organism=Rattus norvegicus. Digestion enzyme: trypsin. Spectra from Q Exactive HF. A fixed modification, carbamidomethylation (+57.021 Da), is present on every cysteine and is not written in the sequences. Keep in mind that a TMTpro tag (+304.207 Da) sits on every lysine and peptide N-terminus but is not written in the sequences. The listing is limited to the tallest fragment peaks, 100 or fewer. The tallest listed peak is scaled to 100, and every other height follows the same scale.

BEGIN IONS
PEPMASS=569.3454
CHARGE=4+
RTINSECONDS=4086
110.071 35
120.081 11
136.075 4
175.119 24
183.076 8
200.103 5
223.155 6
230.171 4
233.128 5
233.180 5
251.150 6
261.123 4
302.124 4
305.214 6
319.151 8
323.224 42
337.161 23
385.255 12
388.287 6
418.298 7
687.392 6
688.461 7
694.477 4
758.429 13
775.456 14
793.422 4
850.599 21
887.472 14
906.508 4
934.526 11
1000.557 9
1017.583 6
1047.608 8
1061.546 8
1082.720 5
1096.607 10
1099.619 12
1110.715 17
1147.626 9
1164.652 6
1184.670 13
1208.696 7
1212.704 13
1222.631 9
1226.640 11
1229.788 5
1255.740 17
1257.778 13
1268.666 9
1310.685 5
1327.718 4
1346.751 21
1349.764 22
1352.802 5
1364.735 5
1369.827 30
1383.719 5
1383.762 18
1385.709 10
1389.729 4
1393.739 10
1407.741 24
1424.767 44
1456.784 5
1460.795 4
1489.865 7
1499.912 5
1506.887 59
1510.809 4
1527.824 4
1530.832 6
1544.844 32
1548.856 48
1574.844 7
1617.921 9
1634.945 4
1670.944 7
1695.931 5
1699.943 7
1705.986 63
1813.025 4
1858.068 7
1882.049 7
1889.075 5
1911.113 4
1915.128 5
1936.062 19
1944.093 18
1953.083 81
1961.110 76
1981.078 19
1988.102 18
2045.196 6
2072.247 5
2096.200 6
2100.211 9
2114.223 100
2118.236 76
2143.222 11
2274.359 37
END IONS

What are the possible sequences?
1. LKPYFLEAYRPIR - 99%

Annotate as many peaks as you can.
120.081 (F immonium), 136.075 (Y immonium), 175.119 (y_1), 305.214 (tag ion), 385.255 (y_3), 418.298 (b_1), 687.392 (y_5-NH3), 758.429 (y_6-NH3), 775.456 (y_6), 850.599 (b_2), 887.472 (y_7-NH3), 1000.557 (y_8-NH3), 1017.583 (y_8), 1082.720 (a_4), 1110.715 (b_4), 1147.626 (y_9-NH3), 1164.652 (y_9), 1229.788 (a_5), 1257.778 (b_5), 1310.685 (y_10-NH3), 1327.718 (y_10), 1407.741 (y_11-NH3), 1424.767 (y_11), 1499.912 (b_7), 2274.359 (parent)

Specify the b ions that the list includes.
b1, b2, b4, b5 and b7.